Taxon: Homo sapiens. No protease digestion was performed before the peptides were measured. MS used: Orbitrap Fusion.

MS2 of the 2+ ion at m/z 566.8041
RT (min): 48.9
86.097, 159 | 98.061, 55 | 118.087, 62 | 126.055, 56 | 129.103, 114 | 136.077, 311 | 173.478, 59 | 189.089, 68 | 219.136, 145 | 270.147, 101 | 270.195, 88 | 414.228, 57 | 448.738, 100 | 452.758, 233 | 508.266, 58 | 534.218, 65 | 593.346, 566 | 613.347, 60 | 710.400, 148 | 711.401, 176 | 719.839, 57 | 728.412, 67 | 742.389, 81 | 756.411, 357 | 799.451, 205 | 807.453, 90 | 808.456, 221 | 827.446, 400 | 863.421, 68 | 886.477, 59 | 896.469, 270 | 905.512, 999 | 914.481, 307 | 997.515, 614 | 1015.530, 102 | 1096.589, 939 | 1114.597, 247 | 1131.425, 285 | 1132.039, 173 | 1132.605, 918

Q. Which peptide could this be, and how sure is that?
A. RLPPEYASTV - 0.99

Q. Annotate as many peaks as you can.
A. y1 118.087, y2 219.136, y8 863.421, b2 270.195, b5 593.346, b6 756.411, b7 827.446, b7^2+ 414.228, b8 914.481, b9 1015.530, b9^2+ 508.266, b8-H2O 896.469, b8-H2O^2+ 448.738, b9-H2O 997.515, a6 728.412, a7 799.451, p 1132.605, ST internal 189.089, L/I immonium 86.097, Y immonium 136.077